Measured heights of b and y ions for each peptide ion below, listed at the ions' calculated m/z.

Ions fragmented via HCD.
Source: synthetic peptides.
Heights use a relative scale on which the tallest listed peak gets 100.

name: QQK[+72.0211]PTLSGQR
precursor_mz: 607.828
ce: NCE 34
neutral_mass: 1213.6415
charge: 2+
mz: [758.416, 958.532, 447.231, 175.119, 661.363, 257.124, 457.241, 379.711, 560.315, 360.199, 479.769, 303.178, 1086.590, 554.293]
y: [100, 24, 12, 11, 10, 8, 8, 7, 6, 4, 3, 1, 1, 1]
ann: ["y7", "y8", "y4", "y1", "y6", "b2", "b3", "y7 2+", "y5", "y3", "y8 2+", "y2", "y9", "b4"]

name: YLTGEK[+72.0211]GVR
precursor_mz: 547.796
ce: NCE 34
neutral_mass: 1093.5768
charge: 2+
mz: [818.437, 175.119, 717.389, 531.325, 931.521, 277.155, 660.367, 331.209, 409.722, 378.202, 274.187]
y: [100, 37, 28, 12, 12, 9, 5, 5, 3, 3, 2]
ann: ["y7", "y1", "y6", "y4", "y8", "b2", "y5", "y3", "y7 2+", "b3", "y2"]

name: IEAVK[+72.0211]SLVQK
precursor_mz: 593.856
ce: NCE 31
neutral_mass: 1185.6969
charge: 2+
mz: [243.134, 944.578, 774.472, 314.171, 574.356, 873.540, 275.171, 147.113, 374.240, 1073.620, 487.324, 387.740, 437.274, 472.792, 413.239, 537.314, 700.388, 613.356, 813.472, 912.540, 456.774, 1040.599, 407.239, 350.697]
y: [100, 80, 56, 49, 44, 25, 24, 23, 20, 19, 13, 11, 11, 6, 6, 5, 3, 2, 1, 1, 1, 1, 1, 1]
ann: ["b2", "y8", "y6", "b3", "y5", "y7", "y2", "y1", "y3", "y9", "y4", "y6 2+", "y7 2+", "y8 2+", "b4", "y9 2+", "b6", "b5", "b7", "b8", "b8 2+", "b9", "b7 2+", "b6 2+"]

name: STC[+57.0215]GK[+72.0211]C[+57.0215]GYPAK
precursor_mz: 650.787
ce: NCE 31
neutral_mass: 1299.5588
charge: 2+
mz: [315.203, 147.113, 535.287, 189.087, 952.456, 218.150, 478.266, 607.271, 406.139, 606.255, 695.318]
y: [100, 48, 21, 12, 10, 10, 9, 5, 3, 1, 1]
ann: ["y3", "y1", "y5", "b2", "y8", "y2", "y4", "y10 2+", "b4", "b5", "y6"]

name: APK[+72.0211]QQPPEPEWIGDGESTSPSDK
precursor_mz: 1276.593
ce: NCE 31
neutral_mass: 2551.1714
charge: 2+
mz: [625.330, 964.431, 369.213, 497.272, 446.225, 1927.856, 1604.708, 1079.449, 907.400, 721.336, 1192.533, 1192.548, 948.479, 533.257, 1473.737, 1830.803, 169.097, 634.304, 722.383, 1378.612, 1360.653, 349.172, 262.140, 1174.574, 147.113, 1028.461, 802.857, 867.379]
y: [100, 42, 37, 27, 25, 24, 18, 14, 12, 11, 11, 11, 9, 6, 6, 6, 5, 5, 5, 4, 3, 3, 3, 3, 2, 1, 1, 1]
ann: ["b5", "y18 2+", "b3", "b4", "y4", "y18", "y15", "y11", "y9", "y7", "y12", "y21 2+", "b8", "y5", "b12", "y17", "b2", "y6", "b6", "y13", "b11", "y3", "y2", "b10", "y1", "y19 2+", "y15 2+", "y16 2+"]